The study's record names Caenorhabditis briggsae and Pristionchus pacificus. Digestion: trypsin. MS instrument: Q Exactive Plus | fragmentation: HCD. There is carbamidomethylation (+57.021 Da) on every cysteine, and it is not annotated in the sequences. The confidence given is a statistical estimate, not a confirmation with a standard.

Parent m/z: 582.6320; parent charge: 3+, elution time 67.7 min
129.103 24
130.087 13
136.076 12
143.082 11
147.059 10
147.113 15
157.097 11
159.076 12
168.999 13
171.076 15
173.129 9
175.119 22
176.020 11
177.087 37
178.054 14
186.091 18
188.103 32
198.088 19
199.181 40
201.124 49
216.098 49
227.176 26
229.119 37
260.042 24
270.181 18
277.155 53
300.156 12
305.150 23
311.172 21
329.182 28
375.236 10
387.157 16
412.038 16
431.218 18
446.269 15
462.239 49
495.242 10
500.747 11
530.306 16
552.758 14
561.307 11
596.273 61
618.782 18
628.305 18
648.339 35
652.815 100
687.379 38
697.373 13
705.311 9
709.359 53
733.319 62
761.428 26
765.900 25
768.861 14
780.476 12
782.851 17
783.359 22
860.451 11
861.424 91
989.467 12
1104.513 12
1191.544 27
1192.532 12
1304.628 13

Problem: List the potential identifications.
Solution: NTLILSDEYNHASLR
Match probability: 99%

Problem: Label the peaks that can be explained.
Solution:
- 175.12: y_1
- 375.24: y_3
- 446.27: y_4
- 697.37: y_6
- 495.24: y_8(2+)
- 1104.51: y_9
- 552.76: y_9(2+)
- 1191.54: y_10
- 596.27: y_10(2+)
- 1304.63: y_11
- 652.82: y_11(2+)
- 709.36: y_12(2+)
- 765.90: y_13(2+)
- 216.10: b_2
- 329.18: b_3
- 198.09: b_2-18
- 311.17: b_3-18
- 188.10: a_2
- 136.08: Y immonium

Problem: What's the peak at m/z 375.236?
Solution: What appears at m/z 375.236 is y_3, namely the last 3 residues (SLR), charge 1+.